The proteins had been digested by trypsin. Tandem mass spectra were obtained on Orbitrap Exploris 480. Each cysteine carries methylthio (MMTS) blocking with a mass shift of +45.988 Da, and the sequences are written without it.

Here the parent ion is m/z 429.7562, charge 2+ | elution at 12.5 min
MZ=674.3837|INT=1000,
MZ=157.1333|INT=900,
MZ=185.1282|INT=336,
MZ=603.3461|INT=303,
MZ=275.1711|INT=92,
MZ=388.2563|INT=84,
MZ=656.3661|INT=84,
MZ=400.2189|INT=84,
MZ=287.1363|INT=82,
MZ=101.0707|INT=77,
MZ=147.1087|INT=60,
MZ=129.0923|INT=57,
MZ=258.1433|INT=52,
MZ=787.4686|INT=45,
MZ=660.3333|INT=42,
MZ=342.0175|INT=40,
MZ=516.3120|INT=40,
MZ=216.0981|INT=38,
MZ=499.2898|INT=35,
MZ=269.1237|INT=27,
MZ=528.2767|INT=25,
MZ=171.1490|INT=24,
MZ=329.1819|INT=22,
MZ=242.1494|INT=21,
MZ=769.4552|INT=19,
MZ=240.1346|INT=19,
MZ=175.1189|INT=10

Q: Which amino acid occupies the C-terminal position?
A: Residue: lysine (K).

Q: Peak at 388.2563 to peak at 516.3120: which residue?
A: It works out to 128.0557, which fits glutamine (Q) (residue mass 128.0586).

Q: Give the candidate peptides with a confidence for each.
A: ALASQLQK
Match probability: 0.99

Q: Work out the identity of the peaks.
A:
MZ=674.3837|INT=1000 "y6",
MZ=157.1333|INT=900 "a2",
MZ=185.1282|INT=336 "b2",
MZ=603.3461|INT=303 "y5",
MZ=275.1711|INT=92 "y2",
MZ=388.2563|INT=84 "y3",
MZ=656.3661|INT=84 "y6-H2O",
MZ=400.2189|INT=84 "LASQ internal",
MZ=287.1363|INT=82 "ASQ internal",
MZ=101.0707|INT=77 "imm. Q",
MZ=147.1087|INT=60 "unknown",
MZ=129.0923|INT=57 "unknown",
MZ=258.1433|INT=52 "y2-NH3",
MZ=787.4686|INT=45 "y7",
MZ=660.3333|INT=42 "unknown",
MZ=342.0175|INT=40 "unknown",
MZ=516.3120|INT=40 "y4",
MZ=216.0981|INT=38 "SQ internal",
MZ=499.2898|INT=35 "y4-NH3",
MZ=269.1237|INT=27 "ASQ-H2O internal",
MZ=528.2767|INT=25 "unknown",
MZ=171.1490|INT=24 "unknown",
MZ=329.1819|INT=22 "y6-NH3^2",
MZ=242.1494|INT=21 "QL internal",
MZ=769.4552|INT=19 "y7-H2O",
MZ=240.1346|INT=19 "unknown",
MZ=175.1189|INT=10 "unknown"

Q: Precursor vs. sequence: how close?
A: Theory gives m/z 429.7558; the error is then +0.9 ppm.